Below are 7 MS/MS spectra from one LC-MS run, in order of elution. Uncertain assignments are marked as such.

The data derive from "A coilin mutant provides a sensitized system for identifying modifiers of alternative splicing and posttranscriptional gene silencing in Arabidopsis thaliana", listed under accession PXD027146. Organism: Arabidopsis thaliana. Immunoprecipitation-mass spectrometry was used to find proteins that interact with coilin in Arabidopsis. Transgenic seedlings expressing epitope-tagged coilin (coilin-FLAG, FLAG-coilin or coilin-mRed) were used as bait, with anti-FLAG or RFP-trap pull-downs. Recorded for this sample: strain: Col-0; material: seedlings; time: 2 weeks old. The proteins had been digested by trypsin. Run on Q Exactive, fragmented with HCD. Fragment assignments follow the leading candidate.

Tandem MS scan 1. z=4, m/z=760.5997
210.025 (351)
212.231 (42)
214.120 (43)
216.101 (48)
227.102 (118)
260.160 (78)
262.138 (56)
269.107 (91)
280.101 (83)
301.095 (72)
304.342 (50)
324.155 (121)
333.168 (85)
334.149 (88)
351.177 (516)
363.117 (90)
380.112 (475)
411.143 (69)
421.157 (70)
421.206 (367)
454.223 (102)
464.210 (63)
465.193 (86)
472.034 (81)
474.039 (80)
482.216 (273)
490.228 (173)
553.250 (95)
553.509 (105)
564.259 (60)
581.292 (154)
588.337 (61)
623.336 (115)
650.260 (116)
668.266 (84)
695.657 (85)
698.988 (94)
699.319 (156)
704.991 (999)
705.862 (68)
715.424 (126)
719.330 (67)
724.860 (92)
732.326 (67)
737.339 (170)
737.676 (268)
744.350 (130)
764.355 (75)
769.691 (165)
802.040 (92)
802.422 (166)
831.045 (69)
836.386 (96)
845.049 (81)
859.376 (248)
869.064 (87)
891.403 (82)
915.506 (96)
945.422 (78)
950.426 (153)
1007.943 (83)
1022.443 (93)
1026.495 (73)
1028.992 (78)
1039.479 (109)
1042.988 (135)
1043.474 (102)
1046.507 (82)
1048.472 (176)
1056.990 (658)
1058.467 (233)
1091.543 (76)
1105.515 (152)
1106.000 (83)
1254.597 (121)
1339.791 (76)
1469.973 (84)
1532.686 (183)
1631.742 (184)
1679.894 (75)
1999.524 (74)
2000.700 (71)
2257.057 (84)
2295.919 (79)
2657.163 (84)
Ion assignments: 260.160 y3 +AGI, 1026.495 y10, 214.120 b2 +VN, 351.177 b3 +H, 482.216 b4 +M, 581.292 b5 +V, 744.350 b6 +Y, 859.376 b7 +D, 1022.443 b8 +Y, 1056.990 b17(2+), 704.991 b17(3+), 1105.515 b18(2+) +P, 737.339 b18(3+), 769.691 b19(3+) +P, 802.040 b20(3+) +P, 845.049 b21(3+) +E, 333.168 b3-H2O, 334.149 b3-NH3, 464.210 b4-H2O, 465.193 b4-NH3, 564.259 b5-NH3, 950.426 b15-NH3(2+), 1048.472 b17-NH3(2+), 454.223 a4, 324.155 int. PPE, 421.206 int. PPPE, 668.266 int. PPPEC(+57.02)S, 737.676 b18(3+) iso1
Candidate: VNHMVYDYC(+57.02)TDKSRFPVPPPEC(+57.02)SAGI - 0.99
Theoretical neutral mass: 3038.3725 Da

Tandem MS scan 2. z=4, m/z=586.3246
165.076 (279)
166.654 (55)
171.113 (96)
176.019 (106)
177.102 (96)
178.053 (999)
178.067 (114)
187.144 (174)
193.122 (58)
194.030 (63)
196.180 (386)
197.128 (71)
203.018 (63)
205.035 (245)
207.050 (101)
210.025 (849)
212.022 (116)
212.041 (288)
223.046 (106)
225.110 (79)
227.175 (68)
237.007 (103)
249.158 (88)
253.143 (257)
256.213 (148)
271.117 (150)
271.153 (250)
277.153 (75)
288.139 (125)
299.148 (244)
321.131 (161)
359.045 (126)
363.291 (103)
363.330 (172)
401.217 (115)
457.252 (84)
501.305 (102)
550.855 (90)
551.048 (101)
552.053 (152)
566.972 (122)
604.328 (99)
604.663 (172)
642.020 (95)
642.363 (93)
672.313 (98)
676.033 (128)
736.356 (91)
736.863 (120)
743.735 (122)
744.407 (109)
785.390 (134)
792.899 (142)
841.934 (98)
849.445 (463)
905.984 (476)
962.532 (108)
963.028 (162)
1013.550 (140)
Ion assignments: 457.252 y8(2+), 736.356 y13(2+), 792.899 y14(2+) +L, 849.445 y15(2+) +L, 905.984 y16(2+) +I, 604.328 y16(3+), 962.532 y17(2+) +I, 642.020 y17(3+), 743.735 y20(3+) +GFT, 171.113 b2 +LG, 401.217 b4-H2O, 642.363 b12-NH3(2+), 604.663 y16(3+) iso1, 736.863 y13(2+) iso1, 963.028 y17(2+) iso1
Candidate: LGFTIILLTGRDEGHRSVTEK - 0.90
Theoretical neutral mass: 2341.2754 Da

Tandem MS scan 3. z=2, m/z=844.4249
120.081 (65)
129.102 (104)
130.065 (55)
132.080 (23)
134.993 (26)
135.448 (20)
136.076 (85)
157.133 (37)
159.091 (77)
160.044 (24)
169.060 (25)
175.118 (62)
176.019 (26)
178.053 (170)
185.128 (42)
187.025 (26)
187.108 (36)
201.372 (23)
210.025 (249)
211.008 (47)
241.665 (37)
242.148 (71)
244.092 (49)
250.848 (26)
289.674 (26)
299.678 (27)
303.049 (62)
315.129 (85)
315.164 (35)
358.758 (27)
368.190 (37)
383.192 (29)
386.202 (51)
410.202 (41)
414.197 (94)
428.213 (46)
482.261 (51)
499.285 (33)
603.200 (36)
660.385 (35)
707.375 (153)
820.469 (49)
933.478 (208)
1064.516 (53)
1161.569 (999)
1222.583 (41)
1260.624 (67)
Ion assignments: 175.118 y1 +R, 933.478 y8, 1064.516 y9 +M, 1161.569 y10 +P, 185.128 b2 +IA, 242.148 b3 +G, 428.213 b5 +AD, 410.202 b5-H2O, 157.133 a2, 244.092 int. GAD, 315.129 int. AGAD, 383.192 int. ADVP, 136.076 imm(Y)
Candidate: IAGADVPMPYAANLER - 0.90
Theoretical neutral mass: 1686.8399 Da

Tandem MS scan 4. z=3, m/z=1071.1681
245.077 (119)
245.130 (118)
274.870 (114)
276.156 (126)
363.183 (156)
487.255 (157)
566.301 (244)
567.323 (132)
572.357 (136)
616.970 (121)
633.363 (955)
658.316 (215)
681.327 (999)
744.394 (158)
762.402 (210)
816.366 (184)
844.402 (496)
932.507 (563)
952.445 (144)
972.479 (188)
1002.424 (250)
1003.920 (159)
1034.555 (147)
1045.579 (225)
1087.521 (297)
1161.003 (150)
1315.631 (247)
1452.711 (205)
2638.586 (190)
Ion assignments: 276.156 y2 +EK, 633.363 y5 +PFI, 762.402 y6 +E, 932.507 y8 +GI, 1045.579 y9 +L, 1452.711 y12 +EDY, 566.301 b5, 681.327 b6 +D, 844.402 b7 +Y, 972.479 b8 +K, 1087.521 b9 +D, 1315.631 b11 +ID, 658.316 b11(2+), 1002.424 b17(2+), 744.394 y6-H2O, 245.077 int. ED, 245.130 int. PF, 487.255 int. IEPF
Candidate: (-17.03)-QRQGLDYKDIDAEDEEDYLGIEPFIEK - 0.99
Theoretical neutral mass: 3210.4881 Da

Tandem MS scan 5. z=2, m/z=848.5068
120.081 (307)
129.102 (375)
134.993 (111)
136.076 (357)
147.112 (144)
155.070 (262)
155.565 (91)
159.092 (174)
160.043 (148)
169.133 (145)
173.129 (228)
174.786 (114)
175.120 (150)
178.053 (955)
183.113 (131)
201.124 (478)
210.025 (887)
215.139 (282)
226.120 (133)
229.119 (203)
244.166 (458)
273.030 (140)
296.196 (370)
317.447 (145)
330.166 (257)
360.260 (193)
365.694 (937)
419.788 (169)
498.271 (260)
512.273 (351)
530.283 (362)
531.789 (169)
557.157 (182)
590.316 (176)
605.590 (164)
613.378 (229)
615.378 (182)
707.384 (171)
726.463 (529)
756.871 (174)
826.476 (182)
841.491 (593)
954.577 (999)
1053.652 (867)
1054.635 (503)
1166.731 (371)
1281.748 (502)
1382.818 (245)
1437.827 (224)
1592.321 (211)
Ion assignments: 147.112 y1 +K, 244.166 y2 +P, 613.378 y5 +NRV, 726.463 y6 +I, 841.491 y7 +D, 954.577 y8 +I, 1053.652 y9 +V, 1166.731 y10 +I, 1281.748 y11 +D, 1382.818 y12 +T, 201.124 b2 +LS, 530.283 b5 +LTD, 129.102 y1-H2O, 183.113 b2-H2O, 296.196 b3-H2O, 512.273 b5-H2O, 173.129 a2, 215.139 int. LT, 229.119 int. DI, 330.166 int. LTD
Candidate: LSLTDIVIDINRVPK - 0.99
Theoretical neutral mass: 1694.9931 Da

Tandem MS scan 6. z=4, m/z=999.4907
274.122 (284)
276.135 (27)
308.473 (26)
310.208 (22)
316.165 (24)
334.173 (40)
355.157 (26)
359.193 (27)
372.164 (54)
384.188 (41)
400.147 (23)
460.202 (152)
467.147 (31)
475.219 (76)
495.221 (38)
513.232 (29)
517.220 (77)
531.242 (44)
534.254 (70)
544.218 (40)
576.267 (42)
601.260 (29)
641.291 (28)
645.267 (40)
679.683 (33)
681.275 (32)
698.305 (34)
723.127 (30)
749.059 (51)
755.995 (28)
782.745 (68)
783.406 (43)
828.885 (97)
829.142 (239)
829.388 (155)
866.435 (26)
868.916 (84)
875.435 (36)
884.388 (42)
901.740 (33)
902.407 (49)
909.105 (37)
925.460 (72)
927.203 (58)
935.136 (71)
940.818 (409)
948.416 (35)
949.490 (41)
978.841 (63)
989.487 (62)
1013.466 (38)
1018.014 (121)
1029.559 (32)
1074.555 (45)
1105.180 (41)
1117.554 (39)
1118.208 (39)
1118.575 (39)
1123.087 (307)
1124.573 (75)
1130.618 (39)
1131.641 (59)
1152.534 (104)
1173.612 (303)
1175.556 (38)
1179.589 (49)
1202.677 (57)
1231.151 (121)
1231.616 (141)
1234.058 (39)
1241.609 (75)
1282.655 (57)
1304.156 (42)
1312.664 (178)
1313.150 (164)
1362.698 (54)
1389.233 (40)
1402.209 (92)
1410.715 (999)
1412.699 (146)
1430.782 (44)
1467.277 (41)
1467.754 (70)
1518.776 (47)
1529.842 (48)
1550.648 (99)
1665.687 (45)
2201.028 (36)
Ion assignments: 949.490 y7, 868.916 y14(2+), 925.460 y15(2+) +L, 1018.014 y17(2+) +GK, 1074.555 y18(2+) +I, 1123.087 y19(2+) +P, 749.059 y19(3+), 1173.612 y20(2+) +T, 782.745 y20(3+), 1312.664 y22(2+) +YD, 875.435 y22(3+), 1410.715 y24(2+) +PV, 940.818 y24(3+), 1467.277 y25(2+) +I, 1117.554 y30(3+), 274.122 b2 +C(+57.02)I, 460.202 b3 +W, 517.220 b4 +G, 1304.156 y22-NH3(2+), 1402.209 y24-NH3(2+), 359.193 int. GSTI, 372.164 int. WGQ, 475.219 int. PVYD, 576.267 int. PVYDT
Candidate: C(+57.02)IWGQGDGSTIPVYDTPIGKLGAAIC(+57.02)WENRMPLYR - 0.45; alternatively C(+57.02)IWGQGDGSTIPVYDTPIGKIGAAIC(+57.02)WENRMPLYR - 0.45
The sequence fits with Ile and with Leu.

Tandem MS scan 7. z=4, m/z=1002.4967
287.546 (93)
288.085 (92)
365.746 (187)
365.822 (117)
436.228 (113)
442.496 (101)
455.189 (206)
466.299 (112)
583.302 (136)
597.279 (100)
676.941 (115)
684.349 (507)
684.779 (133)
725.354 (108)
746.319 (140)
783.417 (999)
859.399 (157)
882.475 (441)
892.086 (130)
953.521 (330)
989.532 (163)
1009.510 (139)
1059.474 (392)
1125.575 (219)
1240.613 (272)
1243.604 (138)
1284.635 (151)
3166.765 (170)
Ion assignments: 436.228 y3 +NFR, 583.302 y4 +F, 684.349 y5 +T, 783.417 y6 +V, 882.475 y7 +V, 953.521 y8 +A, 1125.575 y10 +GD, 1240.613 y11 +D, 1059.474 b10, 288.085 int. DGD, 455.189 int. PGAND
Candidate: AEPGANDQYLPSFVIVDDNGKAVGPIVDGDAVVTFNFR - 0.60